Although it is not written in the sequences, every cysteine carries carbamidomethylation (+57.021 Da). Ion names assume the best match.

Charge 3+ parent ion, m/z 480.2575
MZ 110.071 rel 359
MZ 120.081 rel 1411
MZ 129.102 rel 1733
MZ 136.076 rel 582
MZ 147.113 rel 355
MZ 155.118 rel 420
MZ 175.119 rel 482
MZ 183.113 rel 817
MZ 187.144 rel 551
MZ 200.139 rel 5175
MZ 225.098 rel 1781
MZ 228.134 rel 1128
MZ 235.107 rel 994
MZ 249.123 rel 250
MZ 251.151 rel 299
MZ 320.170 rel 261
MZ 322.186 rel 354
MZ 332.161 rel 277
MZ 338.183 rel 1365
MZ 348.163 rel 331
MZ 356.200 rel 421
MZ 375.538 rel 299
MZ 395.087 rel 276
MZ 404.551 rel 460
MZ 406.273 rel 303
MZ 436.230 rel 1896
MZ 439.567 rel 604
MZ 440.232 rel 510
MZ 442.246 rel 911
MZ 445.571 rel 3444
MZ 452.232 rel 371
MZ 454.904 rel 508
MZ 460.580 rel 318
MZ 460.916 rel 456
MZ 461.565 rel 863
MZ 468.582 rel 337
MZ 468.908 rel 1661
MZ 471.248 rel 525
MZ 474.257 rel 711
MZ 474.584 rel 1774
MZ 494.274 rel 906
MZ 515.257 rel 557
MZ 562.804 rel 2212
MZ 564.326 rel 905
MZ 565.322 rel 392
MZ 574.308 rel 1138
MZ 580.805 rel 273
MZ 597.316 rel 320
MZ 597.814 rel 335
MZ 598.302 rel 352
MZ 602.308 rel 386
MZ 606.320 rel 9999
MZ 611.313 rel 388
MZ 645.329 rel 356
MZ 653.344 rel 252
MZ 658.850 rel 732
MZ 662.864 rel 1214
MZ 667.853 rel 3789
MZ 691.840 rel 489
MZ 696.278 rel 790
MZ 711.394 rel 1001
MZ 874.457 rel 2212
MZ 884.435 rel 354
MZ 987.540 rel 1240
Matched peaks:
175.119: y1
322.186: y2
436.230: y3
564.326: y4
711.394: y5
356.200: y5^2
874.457: y6
987.540: y7
494.274: y7^2
562.804: y8^2
375.538: y8^3
606.320: y9^2
404.551: y9^3
662.864: y10^2
442.246: y10^3
228.134: b2
597.316: y9-18^2
200.139: a2
474.257: p-18^3
474.584: p-17^3
225.098: SH internal
251.151: HI internal
320.170: LSH-18 internal
338.183: LSH internal
110.071: imm H
120.081: imm F
136.076: imm Y
597.814: y9-18^2 13C
Sequence: NLSHIYFKNFR
Probability: 0.99
Theoretical neutral mass: 1437.7517 Da
Precursor mass error: -0.7 ppm
Observed mass: 1437.751 Da
Order not shown by the fragments: none

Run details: Sample details: run type: standard. Tandem mass spectra were obtained by HCD. Source: synthetic peptides.